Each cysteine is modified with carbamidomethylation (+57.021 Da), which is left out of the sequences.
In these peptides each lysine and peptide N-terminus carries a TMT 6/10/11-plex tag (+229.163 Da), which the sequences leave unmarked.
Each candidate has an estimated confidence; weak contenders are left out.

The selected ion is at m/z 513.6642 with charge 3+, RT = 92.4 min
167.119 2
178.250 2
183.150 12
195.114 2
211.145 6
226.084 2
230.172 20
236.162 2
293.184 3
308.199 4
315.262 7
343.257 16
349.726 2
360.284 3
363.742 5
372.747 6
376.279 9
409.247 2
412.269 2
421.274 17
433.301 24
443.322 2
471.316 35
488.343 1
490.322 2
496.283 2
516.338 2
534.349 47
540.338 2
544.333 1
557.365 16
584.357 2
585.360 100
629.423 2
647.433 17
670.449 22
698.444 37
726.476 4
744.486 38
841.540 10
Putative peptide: IQNLPPLTGK (firm)
Mods: only the fixed ones; Chemical formula: C65[13C]8H125N15[15N]2O18; Theoretical neutral mass: 1537.9598 Da; Precursor mass error: +7.1 ppm; Bonds covered: 9 of 9; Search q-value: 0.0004; Taxon: Desulfitobacterium hafniense; Observed mass: 1537.971 Da
What each peak is:
m/z 376.279: y1
m/z 433.301: y2
m/z 534.349: y3
m/z 647.433: y4
m/z 744.486: y5
m/z 372.747: y5²⁺
m/z 841.540: y6
m/z 421.274: y6²⁺
m/z 343.257: b1
m/z 471.316: b2
m/z 585.360: b3
m/z 698.444: b4
m/z 516.338: y3-H2O
m/z 629.423: y4-H2O
m/z 726.476: y5-H2O
m/z 363.742: y5-H2O²⁺
m/z 412.269: y6-H2O²⁺
m/z 315.262: a1
m/z 443.322: a2
m/z 557.365: a3
m/z 670.449: a4
m/z 167.119: internal PP-CO
m/z 183.150: internal LP-CO
m/z 195.114: internal PP
m/z 211.145: internal LP
m/z 308.199: internal LPP
m/z 409.247: internal PPLT
m/z 230.172: cleaved tag

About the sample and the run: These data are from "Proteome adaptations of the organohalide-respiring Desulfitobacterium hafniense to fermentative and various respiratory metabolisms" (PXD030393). Sample organism: Desulfitobacterium hafniense DCB-2. The sample: strain: DCB-2; material: cells; extract: OFF-Gel peptide fraction; fraction: 12. Protein digestion was performed with trypsin. MS/MS on Orbitrap Fusion Lumos, fragmentation by HCD.